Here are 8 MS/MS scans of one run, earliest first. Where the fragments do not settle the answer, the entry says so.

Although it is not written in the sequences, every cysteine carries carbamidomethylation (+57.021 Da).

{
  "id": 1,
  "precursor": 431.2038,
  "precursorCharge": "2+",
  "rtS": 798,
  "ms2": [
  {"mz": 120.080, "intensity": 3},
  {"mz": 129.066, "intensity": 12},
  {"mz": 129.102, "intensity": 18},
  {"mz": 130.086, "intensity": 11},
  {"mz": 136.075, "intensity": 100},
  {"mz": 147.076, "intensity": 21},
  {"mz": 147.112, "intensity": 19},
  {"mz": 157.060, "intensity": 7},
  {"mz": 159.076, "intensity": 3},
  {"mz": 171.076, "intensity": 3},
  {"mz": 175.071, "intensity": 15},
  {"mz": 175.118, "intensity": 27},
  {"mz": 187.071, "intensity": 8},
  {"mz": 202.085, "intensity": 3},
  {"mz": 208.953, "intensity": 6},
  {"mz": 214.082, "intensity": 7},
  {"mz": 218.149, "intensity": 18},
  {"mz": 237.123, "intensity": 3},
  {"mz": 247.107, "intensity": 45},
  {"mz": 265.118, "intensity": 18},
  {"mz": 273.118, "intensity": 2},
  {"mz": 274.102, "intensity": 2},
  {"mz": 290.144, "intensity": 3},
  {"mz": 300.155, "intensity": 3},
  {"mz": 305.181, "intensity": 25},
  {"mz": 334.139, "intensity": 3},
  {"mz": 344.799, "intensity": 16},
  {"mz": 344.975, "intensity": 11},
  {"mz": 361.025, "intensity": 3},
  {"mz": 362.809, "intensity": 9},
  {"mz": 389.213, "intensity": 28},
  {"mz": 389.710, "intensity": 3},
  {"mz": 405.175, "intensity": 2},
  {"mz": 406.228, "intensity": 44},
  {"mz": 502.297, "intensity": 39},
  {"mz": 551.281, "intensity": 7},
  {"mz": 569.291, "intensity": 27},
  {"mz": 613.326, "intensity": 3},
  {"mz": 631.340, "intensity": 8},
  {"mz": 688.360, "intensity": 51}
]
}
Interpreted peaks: 129.102 (y1-H2O), 130.086 (y1-NH3), 136.075 (imm(Y)), 147.112 (y1), 159.076 (int SA), 218.149 (y2), 265.118 (a2), 305.181 (y3), 406.228 (y4), 551.281 (y5-H2O), 569.291 (y5)
Top hit: EYYTSAK (95%)
Calculated monoisotopic mass: 860.3916 Da
Likely interfering peptide: SSGEIVDR, 2+, precursor 431.72. Ions: 175.071 (b2), 175.118 (y1), 290.144 (y2), 389.213 (y3), 502.297 (y4), 631.340 (y5), 688.360 (y6)

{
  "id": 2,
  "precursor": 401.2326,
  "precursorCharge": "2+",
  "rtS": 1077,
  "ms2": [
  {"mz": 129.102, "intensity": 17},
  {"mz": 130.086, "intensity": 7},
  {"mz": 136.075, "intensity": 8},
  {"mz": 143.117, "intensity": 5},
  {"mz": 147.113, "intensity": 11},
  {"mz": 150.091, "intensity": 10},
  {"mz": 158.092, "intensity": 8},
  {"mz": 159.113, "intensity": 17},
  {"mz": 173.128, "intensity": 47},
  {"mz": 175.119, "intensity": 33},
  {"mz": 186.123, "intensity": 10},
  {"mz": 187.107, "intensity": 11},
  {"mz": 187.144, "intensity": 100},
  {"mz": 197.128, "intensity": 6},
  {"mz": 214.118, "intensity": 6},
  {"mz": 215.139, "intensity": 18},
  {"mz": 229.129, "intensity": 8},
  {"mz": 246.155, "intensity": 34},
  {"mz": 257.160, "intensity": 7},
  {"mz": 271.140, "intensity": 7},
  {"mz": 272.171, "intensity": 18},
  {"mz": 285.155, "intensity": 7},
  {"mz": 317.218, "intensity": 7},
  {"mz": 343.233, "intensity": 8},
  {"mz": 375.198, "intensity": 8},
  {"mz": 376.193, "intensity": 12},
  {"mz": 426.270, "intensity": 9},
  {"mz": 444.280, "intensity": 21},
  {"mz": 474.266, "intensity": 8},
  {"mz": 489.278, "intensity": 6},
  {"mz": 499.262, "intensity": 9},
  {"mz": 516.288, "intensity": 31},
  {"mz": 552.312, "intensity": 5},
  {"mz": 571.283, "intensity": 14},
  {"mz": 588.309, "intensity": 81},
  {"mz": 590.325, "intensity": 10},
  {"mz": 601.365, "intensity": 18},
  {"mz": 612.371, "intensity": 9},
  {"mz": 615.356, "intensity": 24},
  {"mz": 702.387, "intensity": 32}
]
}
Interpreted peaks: 158.092 (y1-NH3), 159.113 (a2), 175.119 (y1), 187.107 (b2), 229.129 (y2-NH3), 246.155 (y2), 271.140 (int VNG), 499.262 (y5-NH3), 516.288 (y5), 615.356 (y6), 702.387 (y7)
Top hit: VSVNGVAR (90%)
Calculated monoisotopic mass: 800.4505 Da

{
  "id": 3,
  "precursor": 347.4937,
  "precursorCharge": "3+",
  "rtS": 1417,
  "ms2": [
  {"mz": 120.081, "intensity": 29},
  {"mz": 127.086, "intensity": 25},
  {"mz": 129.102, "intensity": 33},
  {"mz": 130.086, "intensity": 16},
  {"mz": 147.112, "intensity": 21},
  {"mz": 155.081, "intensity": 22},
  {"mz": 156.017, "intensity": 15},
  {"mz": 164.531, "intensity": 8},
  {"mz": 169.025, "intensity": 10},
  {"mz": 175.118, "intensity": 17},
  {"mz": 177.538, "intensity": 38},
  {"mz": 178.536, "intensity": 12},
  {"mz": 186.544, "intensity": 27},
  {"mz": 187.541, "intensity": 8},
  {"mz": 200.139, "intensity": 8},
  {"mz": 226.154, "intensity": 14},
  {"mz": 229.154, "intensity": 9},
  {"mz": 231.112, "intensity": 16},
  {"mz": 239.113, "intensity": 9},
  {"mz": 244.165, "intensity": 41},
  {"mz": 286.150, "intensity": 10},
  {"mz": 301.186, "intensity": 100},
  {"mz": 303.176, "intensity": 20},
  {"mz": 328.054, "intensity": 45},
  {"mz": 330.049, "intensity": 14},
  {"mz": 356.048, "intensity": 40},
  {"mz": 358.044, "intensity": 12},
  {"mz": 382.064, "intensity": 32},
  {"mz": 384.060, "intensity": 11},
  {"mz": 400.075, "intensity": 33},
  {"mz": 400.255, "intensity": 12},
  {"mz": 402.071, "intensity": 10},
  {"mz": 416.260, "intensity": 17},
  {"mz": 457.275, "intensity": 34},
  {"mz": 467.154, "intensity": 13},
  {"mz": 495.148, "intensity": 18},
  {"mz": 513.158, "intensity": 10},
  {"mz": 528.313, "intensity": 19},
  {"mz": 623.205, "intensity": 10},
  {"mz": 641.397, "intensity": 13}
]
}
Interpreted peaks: 129.102 (y1-H2O), 130.086 (y1-NH3), 147.112 (y1), 226.154 (y2-H2O), 231.112 (y4++), 244.165 (y2), 301.186 (y3)
Top hit: (+42.01)-YM(+15.99)ARCGPK (75%)

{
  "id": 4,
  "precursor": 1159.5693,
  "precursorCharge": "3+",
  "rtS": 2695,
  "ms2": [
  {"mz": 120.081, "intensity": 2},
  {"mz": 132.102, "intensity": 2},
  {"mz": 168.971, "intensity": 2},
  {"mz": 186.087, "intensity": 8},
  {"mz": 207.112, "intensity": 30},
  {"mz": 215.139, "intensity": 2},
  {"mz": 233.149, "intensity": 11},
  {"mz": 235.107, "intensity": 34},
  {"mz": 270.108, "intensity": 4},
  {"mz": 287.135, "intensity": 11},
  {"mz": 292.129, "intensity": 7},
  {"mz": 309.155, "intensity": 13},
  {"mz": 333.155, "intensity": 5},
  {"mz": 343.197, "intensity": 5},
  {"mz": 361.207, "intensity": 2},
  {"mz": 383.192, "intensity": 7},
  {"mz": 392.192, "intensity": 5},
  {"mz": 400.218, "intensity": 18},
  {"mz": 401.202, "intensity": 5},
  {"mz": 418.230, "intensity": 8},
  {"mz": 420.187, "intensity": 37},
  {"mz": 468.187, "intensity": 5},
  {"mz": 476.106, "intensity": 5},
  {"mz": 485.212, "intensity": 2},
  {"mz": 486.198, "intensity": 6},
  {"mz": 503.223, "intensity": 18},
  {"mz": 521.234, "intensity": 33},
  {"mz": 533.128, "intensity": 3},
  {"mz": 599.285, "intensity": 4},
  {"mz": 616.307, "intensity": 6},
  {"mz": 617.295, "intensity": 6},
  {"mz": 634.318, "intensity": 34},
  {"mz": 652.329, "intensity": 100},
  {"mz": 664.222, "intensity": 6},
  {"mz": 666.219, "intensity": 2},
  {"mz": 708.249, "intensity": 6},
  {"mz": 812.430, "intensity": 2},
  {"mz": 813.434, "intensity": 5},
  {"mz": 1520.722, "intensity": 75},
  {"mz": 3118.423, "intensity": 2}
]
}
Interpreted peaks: none made
Top hit: no reliable match

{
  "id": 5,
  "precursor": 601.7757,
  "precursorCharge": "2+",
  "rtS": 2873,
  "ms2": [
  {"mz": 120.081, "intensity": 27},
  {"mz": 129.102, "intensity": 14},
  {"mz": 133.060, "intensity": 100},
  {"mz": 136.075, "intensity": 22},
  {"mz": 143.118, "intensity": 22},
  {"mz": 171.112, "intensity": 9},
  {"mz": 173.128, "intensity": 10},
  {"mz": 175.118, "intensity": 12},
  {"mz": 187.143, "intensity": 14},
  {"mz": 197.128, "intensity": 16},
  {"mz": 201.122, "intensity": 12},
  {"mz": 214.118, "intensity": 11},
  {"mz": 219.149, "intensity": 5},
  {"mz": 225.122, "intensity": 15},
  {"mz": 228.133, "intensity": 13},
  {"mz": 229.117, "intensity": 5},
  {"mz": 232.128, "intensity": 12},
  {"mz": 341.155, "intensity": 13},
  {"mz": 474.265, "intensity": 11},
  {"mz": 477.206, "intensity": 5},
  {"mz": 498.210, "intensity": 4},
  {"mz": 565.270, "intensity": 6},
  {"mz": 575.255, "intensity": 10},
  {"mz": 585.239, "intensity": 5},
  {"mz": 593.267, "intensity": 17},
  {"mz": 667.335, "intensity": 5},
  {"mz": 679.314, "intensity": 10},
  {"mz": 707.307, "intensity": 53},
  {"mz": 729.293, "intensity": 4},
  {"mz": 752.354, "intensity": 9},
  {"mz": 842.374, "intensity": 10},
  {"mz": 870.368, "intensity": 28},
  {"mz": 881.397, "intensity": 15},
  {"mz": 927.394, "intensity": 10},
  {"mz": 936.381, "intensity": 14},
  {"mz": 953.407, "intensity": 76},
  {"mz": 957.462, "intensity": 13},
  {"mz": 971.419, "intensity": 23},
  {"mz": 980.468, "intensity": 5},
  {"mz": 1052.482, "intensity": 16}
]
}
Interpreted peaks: 133.060 (y1), 136.075 (imm(Y)), 143.118 (int LG-CO), 171.112 (int LG), 173.128 (int TV-CO), 197.128 (a2), 201.122 (int TV), 214.118 (y2-H2O), 225.122 (b2), 232.128 (y2), 477.206 (b9-H2O++), 565.270 (a6), 575.255 (b6-H2O), 593.267 (b6), 679.314 (a7), 707.307 (b7), 842.374 (a8), 870.368 (b8), 953.407 (b9-H2O), 971.419 (b9), 1052.482 (b10-H2O)
Top hit: (-17.03)-QLGSSHNYTVN (95%)
Calculated monoisotopic mass: 1201.5364 Da

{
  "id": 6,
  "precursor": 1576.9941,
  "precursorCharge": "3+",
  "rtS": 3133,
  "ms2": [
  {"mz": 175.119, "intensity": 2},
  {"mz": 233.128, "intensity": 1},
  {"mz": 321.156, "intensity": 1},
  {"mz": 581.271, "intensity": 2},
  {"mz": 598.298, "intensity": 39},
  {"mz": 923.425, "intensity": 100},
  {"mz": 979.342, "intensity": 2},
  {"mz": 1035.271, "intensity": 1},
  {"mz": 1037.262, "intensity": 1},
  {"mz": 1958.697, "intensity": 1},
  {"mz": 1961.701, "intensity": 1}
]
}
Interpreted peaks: none made
Top hit: unassigned

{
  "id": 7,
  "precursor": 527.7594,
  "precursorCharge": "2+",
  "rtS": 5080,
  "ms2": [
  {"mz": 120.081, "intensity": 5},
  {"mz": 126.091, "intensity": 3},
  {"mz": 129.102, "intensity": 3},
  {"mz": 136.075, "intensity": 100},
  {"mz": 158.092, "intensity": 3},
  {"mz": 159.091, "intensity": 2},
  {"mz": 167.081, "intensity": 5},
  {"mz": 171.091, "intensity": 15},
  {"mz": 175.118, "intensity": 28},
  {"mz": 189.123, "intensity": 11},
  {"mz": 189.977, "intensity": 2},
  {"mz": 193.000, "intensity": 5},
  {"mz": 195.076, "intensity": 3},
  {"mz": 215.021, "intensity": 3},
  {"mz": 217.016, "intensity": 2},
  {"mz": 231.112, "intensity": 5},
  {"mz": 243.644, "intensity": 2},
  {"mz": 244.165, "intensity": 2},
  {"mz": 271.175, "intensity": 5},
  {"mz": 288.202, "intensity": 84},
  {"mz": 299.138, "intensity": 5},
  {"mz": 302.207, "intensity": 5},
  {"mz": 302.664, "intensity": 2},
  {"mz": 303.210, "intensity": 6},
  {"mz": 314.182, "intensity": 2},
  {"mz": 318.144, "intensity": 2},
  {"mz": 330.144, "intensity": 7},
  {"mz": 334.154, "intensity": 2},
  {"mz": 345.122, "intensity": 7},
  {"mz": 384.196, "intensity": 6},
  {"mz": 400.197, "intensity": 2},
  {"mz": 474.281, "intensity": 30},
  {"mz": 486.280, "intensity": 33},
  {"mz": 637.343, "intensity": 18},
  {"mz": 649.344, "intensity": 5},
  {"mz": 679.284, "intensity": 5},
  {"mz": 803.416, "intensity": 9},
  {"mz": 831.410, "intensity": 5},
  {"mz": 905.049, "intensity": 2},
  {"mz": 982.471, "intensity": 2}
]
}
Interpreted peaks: none made
Top hit: no reliable match

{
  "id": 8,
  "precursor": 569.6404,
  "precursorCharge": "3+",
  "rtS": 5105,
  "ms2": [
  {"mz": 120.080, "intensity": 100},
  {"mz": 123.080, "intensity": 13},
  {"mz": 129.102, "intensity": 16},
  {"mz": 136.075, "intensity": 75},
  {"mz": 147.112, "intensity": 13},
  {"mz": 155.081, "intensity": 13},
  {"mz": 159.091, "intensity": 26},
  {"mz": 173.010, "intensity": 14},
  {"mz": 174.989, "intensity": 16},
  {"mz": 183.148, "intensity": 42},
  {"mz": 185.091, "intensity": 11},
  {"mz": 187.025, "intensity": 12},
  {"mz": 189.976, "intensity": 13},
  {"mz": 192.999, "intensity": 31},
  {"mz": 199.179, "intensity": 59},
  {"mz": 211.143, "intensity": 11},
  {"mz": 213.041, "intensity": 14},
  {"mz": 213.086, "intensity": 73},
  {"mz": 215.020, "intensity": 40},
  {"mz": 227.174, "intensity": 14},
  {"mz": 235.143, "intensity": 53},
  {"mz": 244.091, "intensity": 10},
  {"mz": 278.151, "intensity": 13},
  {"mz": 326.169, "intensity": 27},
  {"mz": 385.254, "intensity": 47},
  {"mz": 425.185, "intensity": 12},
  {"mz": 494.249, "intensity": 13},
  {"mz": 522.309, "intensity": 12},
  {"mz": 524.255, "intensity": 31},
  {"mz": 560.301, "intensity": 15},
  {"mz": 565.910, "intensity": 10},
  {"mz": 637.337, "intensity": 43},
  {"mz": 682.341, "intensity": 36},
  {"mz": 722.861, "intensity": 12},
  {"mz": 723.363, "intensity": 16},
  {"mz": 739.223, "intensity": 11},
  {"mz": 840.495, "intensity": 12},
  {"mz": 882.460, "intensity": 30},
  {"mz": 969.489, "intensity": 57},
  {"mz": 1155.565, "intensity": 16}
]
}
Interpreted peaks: 159.091 (imm(W)), 199.179 (a2), 227.174 (b2), 326.169 (int LPD), 385.254 (y3), 494.249 (y12+++), 522.309 (y4), 682.341 (y5), 882.460 (y7), 969.489 (y8), 1155.565 (y9)
Top hit: ILPDLWSSLCHPLR (99%)
Calculated monoisotopic mass: 1705.8974 Da

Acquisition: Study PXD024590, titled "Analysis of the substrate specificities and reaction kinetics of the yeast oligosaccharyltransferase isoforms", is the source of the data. The sample analysed here came from Saccharomyces cerevisiae. Sample conditions: strain: BY4742 derivative; material: purified oligosaccharyltransferase complex; genotype: OST3 complex only (ost6 deletion, OST3 overexpression, OST4-1D4 tag); extract: tryptic peptides, EndoH deglycosylated. Cleavage enzyme: trypsin. Instrument: Q Exactive, HCD.